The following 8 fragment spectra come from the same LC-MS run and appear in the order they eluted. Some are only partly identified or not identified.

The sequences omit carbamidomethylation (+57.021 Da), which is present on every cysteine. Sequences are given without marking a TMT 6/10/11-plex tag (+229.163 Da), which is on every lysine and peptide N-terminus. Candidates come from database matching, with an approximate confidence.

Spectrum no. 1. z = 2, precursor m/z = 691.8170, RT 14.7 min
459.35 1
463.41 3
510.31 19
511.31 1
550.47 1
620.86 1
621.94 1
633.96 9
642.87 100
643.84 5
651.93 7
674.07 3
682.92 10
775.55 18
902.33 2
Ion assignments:
y5: 463.41
y8 +PQS: 775.55
b3-H3PO4: 510.31
prec-H3PO4²⁺: 642.87
prec-H2O²⁺: 682.92
b3-H3PO4 13C: 511.31
Top candidate: PNS[+79.9663]PQSSGSGR (prob. 80%); something unlisted (prob. 20%)

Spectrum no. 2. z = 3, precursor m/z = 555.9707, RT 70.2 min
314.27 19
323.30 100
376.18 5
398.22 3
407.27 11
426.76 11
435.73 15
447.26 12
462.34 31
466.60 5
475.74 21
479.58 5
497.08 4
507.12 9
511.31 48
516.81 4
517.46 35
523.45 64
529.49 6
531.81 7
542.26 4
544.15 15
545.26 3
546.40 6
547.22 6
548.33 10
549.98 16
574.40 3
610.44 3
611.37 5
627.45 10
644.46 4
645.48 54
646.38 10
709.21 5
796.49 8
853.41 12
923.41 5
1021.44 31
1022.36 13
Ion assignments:
y2 +KA: 447.26
y3 +T: 548.33
y4 +P: 645.48
y4²⁺: 323.30
y6²⁺ +PA: 407.27
y7²⁺ +G: 435.73
b4: 709.21
b6 +SG: 853.41
b7²⁺ +P: 475.74
b8 +A: 1021.44
b8²⁺: 511.31
y4-H2O: 627.45
y6-H2O²⁺: 398.22
b4-H3PO4: 611.37
b8-H3PO4: 923.41
b8-H3PO4²⁺: 462.34
b7-H3PO4²⁺ or y7-H2O²⁺: 426.76
prec-H3PO4³⁺: 523.45
prec-H2O³⁺: 549.98
y4 13C: 646.38
b8 13C: 1022.36
Top candidate: QAS[+79.9663]ISGPAPTKA (prob. 90%); QASIS[+79.9663]GPAPTKA (prob. 10%)
Localization is not certain.

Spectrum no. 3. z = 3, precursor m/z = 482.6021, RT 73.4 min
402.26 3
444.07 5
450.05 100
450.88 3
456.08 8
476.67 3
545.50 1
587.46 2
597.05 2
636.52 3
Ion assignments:
b6²⁺: 636.52
b3-H3PO4²⁺: 402.26
prec-H3PO4³⁺: 450.05
prec-H2O³⁺: 476.67
Top candidate: KFS[+79.9663]LQER (prob. 40%); something unlisted (prob. 60%)

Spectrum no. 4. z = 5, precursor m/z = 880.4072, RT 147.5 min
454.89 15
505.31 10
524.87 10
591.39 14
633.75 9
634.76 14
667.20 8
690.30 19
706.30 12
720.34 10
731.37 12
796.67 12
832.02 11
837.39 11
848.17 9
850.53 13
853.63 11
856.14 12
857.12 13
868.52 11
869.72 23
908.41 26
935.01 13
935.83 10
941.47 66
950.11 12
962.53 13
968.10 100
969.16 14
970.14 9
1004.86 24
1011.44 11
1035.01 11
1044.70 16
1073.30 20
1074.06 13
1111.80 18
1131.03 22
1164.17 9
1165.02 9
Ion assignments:
y5: 720.34
y14²⁺: 950.11
y24³⁺: 968.10
y28³⁺: 1111.80
b4: 690.30
b5 +F: 837.39
b6 +A: 908.41
Top candidate: MSLEFATGDSTQPN[+0.9840]GGLSHTGT[+79.9663]PKPPGVQMDQPCCR (prob. 70%); MSLEFATGDSTQPNGGLSHTGT[+79.9663]PKPPGVQMDQPCCR isolated at M+1 (prob. 10%); something unlisted (prob. 20%)
Deamidation and a 13C precursor both add about 1 Da.

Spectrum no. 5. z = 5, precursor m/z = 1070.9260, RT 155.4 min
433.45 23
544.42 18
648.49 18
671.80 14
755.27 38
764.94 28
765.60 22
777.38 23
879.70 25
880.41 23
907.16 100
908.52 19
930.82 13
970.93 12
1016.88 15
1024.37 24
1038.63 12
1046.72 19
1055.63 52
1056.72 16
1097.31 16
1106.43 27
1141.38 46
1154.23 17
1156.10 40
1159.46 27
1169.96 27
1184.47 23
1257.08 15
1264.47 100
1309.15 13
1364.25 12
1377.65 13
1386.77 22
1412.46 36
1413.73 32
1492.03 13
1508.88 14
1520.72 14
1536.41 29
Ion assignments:
b30³⁺: 1309.15
b20-H2O²⁺: 1377.65
Top candidate: ECDNALRELETVKGMLENPNEPVSDLSYFDCIESVMENSK isolated at M+1 (prob. 35%); something unlisted (prob. 65%)

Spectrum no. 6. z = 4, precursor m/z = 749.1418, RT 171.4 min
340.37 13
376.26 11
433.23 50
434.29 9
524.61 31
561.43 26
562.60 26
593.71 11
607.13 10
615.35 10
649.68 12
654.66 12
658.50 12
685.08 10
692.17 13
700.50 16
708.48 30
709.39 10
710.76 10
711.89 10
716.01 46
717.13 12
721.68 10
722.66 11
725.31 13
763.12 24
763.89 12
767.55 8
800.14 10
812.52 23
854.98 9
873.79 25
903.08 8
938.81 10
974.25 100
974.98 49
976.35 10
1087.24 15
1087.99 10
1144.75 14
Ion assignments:
y1 +K: 376.26
y2 +G: 433.23
y3 +Q: 561.43
y4 +F: 708.48
y7²⁺ +PEL: 524.61
b2 +KL: 700.50
b11²⁺: 903.08
b12²⁺ +A: 938.81
b13²⁺ +A: 974.25
b15²⁺ +PE: 1087.24
b10-H2O²⁺: 812.52
y2 13C: 434.29
y4 13C: 709.39
Top candidate: KLDTFCGS[+79.9663]PPYAAPELFQGK (prob. 90%); KLDT[+79.9663]FCGSPPYAAPELFQGK (prob. 5%)
Localization is not certain.

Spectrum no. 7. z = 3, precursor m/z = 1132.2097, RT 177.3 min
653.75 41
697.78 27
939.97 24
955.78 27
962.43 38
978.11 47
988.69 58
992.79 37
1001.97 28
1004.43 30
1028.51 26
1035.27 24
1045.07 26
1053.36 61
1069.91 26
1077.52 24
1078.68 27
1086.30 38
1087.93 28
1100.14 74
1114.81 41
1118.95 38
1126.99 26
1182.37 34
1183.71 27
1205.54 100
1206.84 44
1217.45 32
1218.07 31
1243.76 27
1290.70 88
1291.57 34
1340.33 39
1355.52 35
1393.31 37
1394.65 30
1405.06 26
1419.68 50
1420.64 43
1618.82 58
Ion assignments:
y10: 1028.51
y18²⁺: 939.97
y19²⁺ +P: 988.69
y20²⁺ +E: 1053.36
y24²⁺: 1217.45
b7: 962.43
b8 +N[+0.9840]: 1077.52
b11 +GGV: 1290.70
b12 +E: 1419.68
b18²⁺: 1001.97
b19²⁺ +S: 1045.07
b25²⁺: 1355.52
y14-H3PO4: 1394.65
y20-H3PO4²⁺: 1004.43
y13²⁺ or y14-H3PO4²⁺: 697.78
b11 13C: 1291.57
b12 13C: 1420.64
Top candidate: DTSSNDIN[+0.9840]GGVEPTPSTVST[+79.9663]PSPSADLLGLR (prob. 80%); something unlisted (prob. 20%)

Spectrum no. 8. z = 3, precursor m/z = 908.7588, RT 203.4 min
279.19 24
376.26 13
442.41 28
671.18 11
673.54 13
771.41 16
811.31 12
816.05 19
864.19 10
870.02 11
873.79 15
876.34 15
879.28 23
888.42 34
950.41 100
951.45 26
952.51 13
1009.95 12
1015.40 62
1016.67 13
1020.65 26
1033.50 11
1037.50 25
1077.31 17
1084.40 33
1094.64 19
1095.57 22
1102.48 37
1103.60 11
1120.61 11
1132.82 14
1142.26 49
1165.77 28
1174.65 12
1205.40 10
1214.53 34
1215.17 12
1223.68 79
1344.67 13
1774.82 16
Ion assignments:
y2 +PY: 279.19
y3 +Y: 442.41
y8: 950.41
y9 +S: 1037.50
y10 +G: 1094.64
y11 +A: 1165.77
b6: 1015.40
b7 +S: 1102.48
b13²⁺: 816.05
b15 +GS: 1774.82
b20²⁺: 1142.26
b21²⁺ +Y: 1223.68
y9-NH3: 1020.65
b7-H2O: 1084.40
b12-H2O²⁺: 771.41
b21-H3PO4²⁺: 1174.65
b21-H2O²⁺: 1214.53
prec-H3PO4³⁺: 876.34
y8 13C: 951.45
b7 13C: 1103.60
Top candidate: LQS[+79.9663]TEFSPSGSEAGSPGLQIYPY (prob. 65%); LQSTEFS[+79.9663]PSGSEAGSPGLQIYPY (prob. 15%); LQST[+79.9663]EFSPSGSEAGSPGLQIYPY (prob. 10%)
Localization is not certain.

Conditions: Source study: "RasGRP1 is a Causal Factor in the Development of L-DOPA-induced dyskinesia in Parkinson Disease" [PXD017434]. Material from Mus musculus was analysed. Recorded for this sample: material: striatum; treatment: L-DOPA; extract: phosphopeptide enrichment (Fe-NTA). The proteins had been digested by trypsin. Spectra were recorded on Orbitrap Fusion using CID fragmentation. Fragments were measured at unit resolution, so match them within 0.5 m/z.